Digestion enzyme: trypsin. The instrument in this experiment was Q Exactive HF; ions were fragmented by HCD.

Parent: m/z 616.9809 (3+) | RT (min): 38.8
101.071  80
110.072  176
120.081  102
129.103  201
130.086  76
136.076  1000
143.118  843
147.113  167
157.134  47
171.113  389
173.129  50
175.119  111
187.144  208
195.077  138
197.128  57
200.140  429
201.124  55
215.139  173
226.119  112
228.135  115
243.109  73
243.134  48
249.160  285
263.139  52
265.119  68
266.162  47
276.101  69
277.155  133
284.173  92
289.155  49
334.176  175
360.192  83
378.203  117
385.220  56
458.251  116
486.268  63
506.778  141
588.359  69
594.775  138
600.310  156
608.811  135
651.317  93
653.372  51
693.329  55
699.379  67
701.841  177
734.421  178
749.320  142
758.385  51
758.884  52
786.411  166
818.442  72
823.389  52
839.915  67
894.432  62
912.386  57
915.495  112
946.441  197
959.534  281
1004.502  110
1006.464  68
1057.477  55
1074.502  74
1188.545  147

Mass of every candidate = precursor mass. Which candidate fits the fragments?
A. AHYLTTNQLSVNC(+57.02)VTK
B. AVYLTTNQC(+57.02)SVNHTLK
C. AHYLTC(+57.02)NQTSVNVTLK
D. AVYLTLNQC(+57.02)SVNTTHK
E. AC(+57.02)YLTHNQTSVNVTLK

AVYLTLNQC(+57.02)SVNTTHK, option D.

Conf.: 0.99
Fragment matches: 136.08 = immonium Y | 143.12 = a2 | 200.14 = internal-LN-CO | 171.11 = b2 | 249.16 = internal-YL-CO | 187.14 = internal-LT-CO | 129.10 = y1-H2O | 946.44 = y8 | 701.84 = y12++ | 110.07 = immonium H | 334.18 = b3 | 215.14 = internal-LT | 147.11 = y1 | 786.41 = y7 | 600.31 = y5 | 1188.55 = y10 | 594.78 = y10++ | 277.16 = internal-YL | 378.20 = internal-YLT | 228.14 = internal-LN | 651.32 = y11++ | 284.17 = y2 | 360.19 = internal-YLT-H2O | 101.07 = immonium Q | 130.09 = y1-NH3 | 1074.50 = y9 | 243.11 = internal-NQ | 839.92 = y14++ | 699.38 = y6 | 486.27 = y4 | 197.13 = internal-LT-H2O | 385.22 = y3 | 693.33 = y12-NH3++ | 1057.48 = y9-NH3 | 758.88 = y13++ iso1 | 263.14 = internal-VY | 758.39 = y13++ | 266.16 = y2-H2O